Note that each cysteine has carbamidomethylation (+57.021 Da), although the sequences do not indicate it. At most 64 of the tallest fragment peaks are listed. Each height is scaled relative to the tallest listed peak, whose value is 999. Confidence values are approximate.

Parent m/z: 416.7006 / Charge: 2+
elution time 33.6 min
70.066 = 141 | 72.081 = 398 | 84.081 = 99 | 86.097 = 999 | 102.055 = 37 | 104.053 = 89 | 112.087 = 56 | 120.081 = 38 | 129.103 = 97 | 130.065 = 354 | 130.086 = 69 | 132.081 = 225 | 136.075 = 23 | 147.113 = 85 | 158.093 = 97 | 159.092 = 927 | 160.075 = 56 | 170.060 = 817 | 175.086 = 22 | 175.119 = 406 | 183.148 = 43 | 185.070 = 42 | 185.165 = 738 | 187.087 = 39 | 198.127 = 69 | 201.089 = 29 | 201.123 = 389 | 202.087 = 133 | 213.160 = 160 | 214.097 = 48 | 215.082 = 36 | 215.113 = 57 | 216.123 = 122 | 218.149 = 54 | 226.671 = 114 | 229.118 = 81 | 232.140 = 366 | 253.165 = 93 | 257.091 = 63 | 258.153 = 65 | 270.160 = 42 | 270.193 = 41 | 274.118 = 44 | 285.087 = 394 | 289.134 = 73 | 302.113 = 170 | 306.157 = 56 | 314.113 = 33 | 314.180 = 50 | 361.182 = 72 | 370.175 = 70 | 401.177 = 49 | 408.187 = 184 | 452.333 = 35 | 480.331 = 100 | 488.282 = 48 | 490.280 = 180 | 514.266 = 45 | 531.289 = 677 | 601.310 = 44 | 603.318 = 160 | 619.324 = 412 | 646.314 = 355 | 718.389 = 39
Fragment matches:
  86.097 imm(L/I)
  159.092 imm(W)
  531.289 y5
  175.119 y1
  201.123 int DL-CO
  232.140 y2
  646.314 y6
  408.187 precursor-NH3(2+)
  302.113 b2
  158.093 y1-NH3
  229.118 int DL
  361.182 y3
  215.113 y2-NH3
  112.087 imm(R-NH3)
  401.177 y4-NH3
  514.266 y5-NH3
  274.118 a2
  102.055 imm(E)
Sequences that fit:
#1 WDLGEGR | 99%
Monoisotopic mass: 831.3875 Da; Precursor error: -1.0 ppm; Matched intensity: 45%; Cleavages seen: 5 of 6; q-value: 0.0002; Protein: L-threonylcarbamoyladenylate synthase (FRAAL5943, Q0RDA2); Species: Frankia alni

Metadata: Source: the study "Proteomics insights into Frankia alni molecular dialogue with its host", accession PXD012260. The sample is from Frankia alni ACN14a. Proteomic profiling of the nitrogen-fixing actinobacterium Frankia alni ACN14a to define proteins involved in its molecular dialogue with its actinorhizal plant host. The sample: strain: ACN14a. Proteins were digested with trypsin. Acquisition instrument: Q Exactive.